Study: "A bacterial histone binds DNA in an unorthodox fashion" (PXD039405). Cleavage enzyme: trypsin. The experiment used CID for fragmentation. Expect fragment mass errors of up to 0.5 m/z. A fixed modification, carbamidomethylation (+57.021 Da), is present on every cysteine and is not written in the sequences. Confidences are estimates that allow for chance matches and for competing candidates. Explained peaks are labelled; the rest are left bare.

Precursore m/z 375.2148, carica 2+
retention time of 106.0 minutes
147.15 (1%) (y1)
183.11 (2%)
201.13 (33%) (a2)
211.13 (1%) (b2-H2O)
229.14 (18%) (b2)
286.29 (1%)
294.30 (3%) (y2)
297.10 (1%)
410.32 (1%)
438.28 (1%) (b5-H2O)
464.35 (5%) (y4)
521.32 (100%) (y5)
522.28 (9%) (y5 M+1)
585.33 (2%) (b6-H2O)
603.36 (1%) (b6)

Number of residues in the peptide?
Length: 7 residues.

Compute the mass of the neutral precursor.
748.415 Da, where the mass equals 2 times (m/z − 1.00728).

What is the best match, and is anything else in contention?
DLGGLFK [confident]

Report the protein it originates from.
Galactokinase (B9G79_13475, A0A1Z3NAK1, Bdellovibrio bacteriovorus), residues 248 to 254.

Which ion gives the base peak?
The peak at m/z 521.32 is assigned to y5, which represents the last 5 residues (GGLFK), charge 1+.